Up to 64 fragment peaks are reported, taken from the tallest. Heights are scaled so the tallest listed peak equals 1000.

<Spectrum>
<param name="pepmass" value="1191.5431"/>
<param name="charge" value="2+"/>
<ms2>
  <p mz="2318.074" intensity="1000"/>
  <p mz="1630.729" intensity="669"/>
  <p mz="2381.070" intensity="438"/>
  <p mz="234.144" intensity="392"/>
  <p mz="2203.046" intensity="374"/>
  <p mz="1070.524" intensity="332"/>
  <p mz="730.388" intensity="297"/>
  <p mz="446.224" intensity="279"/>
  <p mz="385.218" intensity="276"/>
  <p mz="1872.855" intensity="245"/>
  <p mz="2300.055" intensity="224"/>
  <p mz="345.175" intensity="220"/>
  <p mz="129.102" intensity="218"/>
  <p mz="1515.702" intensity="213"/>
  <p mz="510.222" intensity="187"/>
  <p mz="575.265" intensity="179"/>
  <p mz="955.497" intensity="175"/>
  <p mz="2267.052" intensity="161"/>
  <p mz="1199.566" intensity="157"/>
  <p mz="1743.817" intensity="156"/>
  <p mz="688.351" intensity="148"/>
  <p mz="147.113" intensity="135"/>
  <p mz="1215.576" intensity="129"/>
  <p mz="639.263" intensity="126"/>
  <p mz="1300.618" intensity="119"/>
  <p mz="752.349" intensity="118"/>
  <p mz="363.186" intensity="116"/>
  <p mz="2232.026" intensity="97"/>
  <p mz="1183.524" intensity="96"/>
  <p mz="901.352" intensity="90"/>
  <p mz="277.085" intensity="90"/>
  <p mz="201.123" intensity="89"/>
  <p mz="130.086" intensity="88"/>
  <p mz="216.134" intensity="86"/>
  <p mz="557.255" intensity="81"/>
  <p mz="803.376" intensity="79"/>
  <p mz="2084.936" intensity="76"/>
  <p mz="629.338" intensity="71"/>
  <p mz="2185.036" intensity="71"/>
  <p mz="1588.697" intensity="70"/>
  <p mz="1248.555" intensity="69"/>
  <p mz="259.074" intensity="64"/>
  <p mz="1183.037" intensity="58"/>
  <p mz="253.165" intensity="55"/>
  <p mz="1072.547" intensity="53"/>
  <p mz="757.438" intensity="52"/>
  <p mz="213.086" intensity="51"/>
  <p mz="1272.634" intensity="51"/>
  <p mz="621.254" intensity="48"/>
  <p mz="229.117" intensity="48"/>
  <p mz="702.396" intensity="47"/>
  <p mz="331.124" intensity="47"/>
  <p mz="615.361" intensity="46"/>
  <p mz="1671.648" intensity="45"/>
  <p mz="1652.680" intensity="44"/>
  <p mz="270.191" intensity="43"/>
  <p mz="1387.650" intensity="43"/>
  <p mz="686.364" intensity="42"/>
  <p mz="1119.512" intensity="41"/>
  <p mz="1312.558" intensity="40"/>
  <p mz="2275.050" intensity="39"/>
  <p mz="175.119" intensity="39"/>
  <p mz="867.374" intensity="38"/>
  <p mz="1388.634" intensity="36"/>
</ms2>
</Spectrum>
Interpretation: DIRPFTPQDETSQDIEM[Oxidation]ESK, secure
Theoretical neutral mass: 2381.0693 Da
Mass error: +1.0 ppm
Bond coverage: 17 of 19
Protein's organism: Spodoptera frugiperda
Order not fixed by the main ion series: P4-F5, P7-Q8
Fragment matches: 129.102: y(1)-H2O, 130.086: y(1)-NH3, 147.113: y(1), 201.123: a(2), 216.134: y(2)-H2O, 229.117: b(2), 234.144: y(2), 259.074: int(EM[Oxidation]-H2O), 270.191: int(IR), 277.085: int(EM[Oxidation]), 331.124: int(SQD), 345.175: y(3)-H2O, 363.186: y(3), 385.218: b(3), 446.224: y(4)-CH4SO, 510.222: y(4), 575.265: y(5)-CH4SO, 621.254: y(5)-H2O, 629.338: b(5), 639.263: y(5), 688.351: y(6)-CH4SO, 702.396: a(6), 730.388: b(6), 752.349: y(6), 803.376: y(7)-CH4SO, 867.374: y(7), 955.497: b(8), 1070.524: b(9), 1119.512: y(10)-CH4SO, 1183.037: precursor-NH3++, 1199.566: b(10), 1248.555: y(11)-CH4SO, 1300.618: b(11), 1312.558: y(11), 1387.650: b(12), 1515.702: b(13), 1588.697: y(14)-CH4SO, 1630.729: b(14), 1652.680: y(14), 1743.817: b(15), 1872.855: b(16), 2084.936: b(18)-CH4SO, 2203.046: y(19)-CH4SO, 2267.052: y(19)

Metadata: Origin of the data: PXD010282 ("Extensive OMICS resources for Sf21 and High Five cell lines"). The study covers Spodoptera frugiperda and Trichoplusia ni. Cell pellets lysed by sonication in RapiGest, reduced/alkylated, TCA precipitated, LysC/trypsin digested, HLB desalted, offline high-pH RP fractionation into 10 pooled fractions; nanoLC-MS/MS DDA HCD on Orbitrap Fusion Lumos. Recorded for this sample: strain: Sf21; material: cells; extract: tryptic peptides, high pH reversed-phase prefractionated; method: MaxQuant Andromeda peak list, HCD FTMS. The proteins were cleaved with trypsin. Fragments with a clear isotope pattern were recalculated as singly charged ions.